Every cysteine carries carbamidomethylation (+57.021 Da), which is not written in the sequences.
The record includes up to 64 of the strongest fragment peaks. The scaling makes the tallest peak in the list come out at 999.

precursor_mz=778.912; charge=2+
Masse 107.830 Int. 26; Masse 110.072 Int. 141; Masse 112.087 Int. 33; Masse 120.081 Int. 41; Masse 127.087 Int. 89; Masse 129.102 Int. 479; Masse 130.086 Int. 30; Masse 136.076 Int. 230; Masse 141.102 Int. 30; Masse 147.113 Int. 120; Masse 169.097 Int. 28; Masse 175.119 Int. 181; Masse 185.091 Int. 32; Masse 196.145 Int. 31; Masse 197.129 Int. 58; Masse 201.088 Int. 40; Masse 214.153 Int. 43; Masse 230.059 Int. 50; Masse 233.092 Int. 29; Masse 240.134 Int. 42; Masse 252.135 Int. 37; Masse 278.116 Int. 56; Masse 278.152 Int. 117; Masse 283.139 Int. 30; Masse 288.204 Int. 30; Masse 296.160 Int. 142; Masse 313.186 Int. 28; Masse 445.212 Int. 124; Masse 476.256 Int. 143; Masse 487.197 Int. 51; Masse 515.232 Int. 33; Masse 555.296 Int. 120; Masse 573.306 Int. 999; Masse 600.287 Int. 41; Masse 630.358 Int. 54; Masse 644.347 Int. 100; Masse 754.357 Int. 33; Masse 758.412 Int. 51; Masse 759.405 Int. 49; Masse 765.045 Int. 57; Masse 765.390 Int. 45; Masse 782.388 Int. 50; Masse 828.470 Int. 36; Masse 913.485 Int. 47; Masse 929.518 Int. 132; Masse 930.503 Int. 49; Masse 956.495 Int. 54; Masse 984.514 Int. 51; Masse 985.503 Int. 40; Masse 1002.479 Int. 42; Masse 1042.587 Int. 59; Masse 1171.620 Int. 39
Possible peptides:
1. M[Oxidation]QKE[Dehydrated]ITALAPPTMK	highly likely, 85%
Modifications: oxidation on M1 and dehydration on E4; Molecular formula: C68H117N17O20S2; Theoretical neutral mass: 1555.8102 Da; Bonds covered: 8 of 13; Precursor neutral mass: 1555.809 Da
Identified fragments: 147.113 -> y1, 278.152 -> y2, 476.256 -> y4, 573.306 -> y5, 644.347 -> y6, 828.470 -> y8, 929.518 -> y9, 1042.587 -> y10, 515.232 -> b4, 913.485 -> b8, 984.514 -> b9, 129.102 -> y1-H2O, 130.086 -> y1-NH3, 555.296 -> y5-H2O, 782.388 -> b7-H2O, 141.102 -> internal-AP-CO, 169.097 -> internal-AP, 240.134 -> internal-KE[Dehydrated], 296.160 -> internal-PPT

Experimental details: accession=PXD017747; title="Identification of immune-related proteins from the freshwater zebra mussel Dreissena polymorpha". In terms of species, the sample is from Dreissena polymorpha. Protease: trypsin. The mass spectrometer was Q Exactive HF.